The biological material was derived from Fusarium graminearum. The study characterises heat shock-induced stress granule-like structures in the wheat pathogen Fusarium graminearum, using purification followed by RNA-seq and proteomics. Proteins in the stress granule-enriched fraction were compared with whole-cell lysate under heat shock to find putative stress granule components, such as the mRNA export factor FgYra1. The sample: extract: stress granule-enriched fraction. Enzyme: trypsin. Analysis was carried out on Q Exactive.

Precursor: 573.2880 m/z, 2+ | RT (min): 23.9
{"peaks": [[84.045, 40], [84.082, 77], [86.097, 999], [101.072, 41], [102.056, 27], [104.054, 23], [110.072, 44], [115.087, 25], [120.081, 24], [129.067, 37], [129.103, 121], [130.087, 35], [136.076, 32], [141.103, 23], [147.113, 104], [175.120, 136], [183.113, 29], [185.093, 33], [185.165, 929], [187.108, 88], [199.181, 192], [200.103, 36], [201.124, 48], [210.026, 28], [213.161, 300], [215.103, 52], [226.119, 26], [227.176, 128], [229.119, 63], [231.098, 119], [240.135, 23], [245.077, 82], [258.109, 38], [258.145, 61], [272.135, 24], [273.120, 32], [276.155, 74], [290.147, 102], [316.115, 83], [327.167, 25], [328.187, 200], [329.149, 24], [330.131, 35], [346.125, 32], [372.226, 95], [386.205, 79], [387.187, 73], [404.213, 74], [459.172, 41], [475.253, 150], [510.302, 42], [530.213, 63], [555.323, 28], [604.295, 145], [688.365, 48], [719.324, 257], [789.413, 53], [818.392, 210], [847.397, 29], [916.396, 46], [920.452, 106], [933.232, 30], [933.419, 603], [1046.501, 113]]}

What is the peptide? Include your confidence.
VLDVDEAQEK
How sure: secure
Other possibilities: none found

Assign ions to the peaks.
{"84.045": "imm E-H2O", "84.082": "imm K-NH3", "86.097": "imm L/I", "101.072": "imm Q", "102.056": "imm E", "129.103": "y1-H2O", "130.087": "y1-NH3", "147.113": "y1", "185.165": "a2", "187.108": "int DV-CO", "200.103": "int AQ", "201.124": "int LD-CO", "213.161": "b2", "215.103": "int DV", "229.119": "int LD", "245.077": "int DE", "258.109": "int QE", "258.145": "y2-H2O", "276.155": "y2", "316.115": "int DEA", "328.187": "b3", "329.149": "int EAQ", "330.131": "int DVD", "386.205": "y3-H2O", "387.187": "y3-NH3", "404.213": "y3", "459.172": "int DVDE", "475.253": "y4", "604.295": "y5", "719.324": "y6", "818.392": "y7", "916.396": "y8-NH3", "933.419": "y8", "1046.501": "y9"}

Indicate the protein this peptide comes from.
NAD(P)-binding domain-containing protein (FUG_LOCUS431388, A0A4E9EEV7, Gibberella zeae), residues 781 to 790.